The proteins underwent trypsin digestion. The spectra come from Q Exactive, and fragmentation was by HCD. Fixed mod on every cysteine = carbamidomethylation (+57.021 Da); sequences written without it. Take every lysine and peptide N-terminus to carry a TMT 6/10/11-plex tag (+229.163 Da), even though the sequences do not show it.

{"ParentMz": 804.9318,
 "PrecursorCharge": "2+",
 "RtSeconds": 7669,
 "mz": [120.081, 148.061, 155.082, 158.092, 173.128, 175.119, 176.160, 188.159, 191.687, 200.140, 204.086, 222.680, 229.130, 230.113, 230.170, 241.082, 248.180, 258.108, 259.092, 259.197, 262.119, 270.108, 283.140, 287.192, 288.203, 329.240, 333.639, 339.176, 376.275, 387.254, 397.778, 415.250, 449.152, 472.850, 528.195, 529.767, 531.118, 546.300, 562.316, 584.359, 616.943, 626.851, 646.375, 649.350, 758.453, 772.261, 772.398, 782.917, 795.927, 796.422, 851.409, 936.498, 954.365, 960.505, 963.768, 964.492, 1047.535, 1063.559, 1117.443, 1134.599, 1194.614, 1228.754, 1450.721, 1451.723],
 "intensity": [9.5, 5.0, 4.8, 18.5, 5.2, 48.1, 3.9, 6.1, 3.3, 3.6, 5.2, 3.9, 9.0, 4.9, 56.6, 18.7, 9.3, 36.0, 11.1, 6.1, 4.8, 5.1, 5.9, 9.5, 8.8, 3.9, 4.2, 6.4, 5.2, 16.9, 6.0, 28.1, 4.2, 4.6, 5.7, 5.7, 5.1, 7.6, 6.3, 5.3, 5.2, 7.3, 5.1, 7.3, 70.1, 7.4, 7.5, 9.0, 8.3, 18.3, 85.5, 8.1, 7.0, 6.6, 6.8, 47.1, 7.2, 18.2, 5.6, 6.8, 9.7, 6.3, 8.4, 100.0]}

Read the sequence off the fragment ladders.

A neutral mass of 1607.849 Da follows from the precursor at m/z 804.9318 with charge 2+.

y ladder from the C-terminus, baseline water + proton = 19.018:
y1 175.119: +156.101 = R
y(n) 546.300: +371.181 = a stretch of undetermined residues
y(n) 758.453: +212.153 = a mass that would fit L/I + V
y(n) 960.505: +202.052 = a mass that would fit D + S
y(n) 1047.535: +87.030 = S
y(n) 1194.614: +147.079 = F
What is left from the last y ion to MH+: 414.24 = a mass that would fit A + N, or G + Q, after taking off the terminal +229.16

b ladder from the N-terminus, baseline proton = 1.007:
b1 287.192: +286.185 = G with the terminal +229.16
b2 415.250: +128.058 = Q
b3 562.316: +147.066 = F
b4 649.350: +87.034 = S
b6 851.409: +202.059 = a mass that would fit A + M, or D + S
b7 964.492: +113.083 = L/I
b8 1063.559: +99.067 = V
b9 1134.599: +71.040 = A

Between the cleavages of b 1134.599 and y 175.119, by the precursor mass: 300.15 = a stretch of undetermined residues

These singly charged ions give only part of the sequence: GQFS[202.059 Da]LVA[300.15 Da]R. L stands for leucine or isoleucine, which have the same mass.

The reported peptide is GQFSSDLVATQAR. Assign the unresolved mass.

202.059: SD, 202.059 by calculation
300.15: TQA, 300.143 by calculation
Peptide mass: 1607.847 Da (calculated).

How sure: confident, 99%
Assigned peaks: immonium F (120.081) | y1-NH3 (158.092) | y1 (175.119) | y2-NH3 (229.130) | internal TQ (230.113) | intact tag (230.170) | a1 (259.197) | b1 (287.192) | a2 (387.254) | b2 (415.250) | y5 (546.300) | b3 (562.316) | b4 (649.350) | y7 (758.453) | prec-H2O^2+ (795.927) | prec-NH3^2+ (796.422) | b6 (851.409) | a7 (936.498) | y9 (960.505) | b7 (964.492) | y10 (1047.535) | b8 (1063.559) | b9 (1134.599) | y11 (1194.614)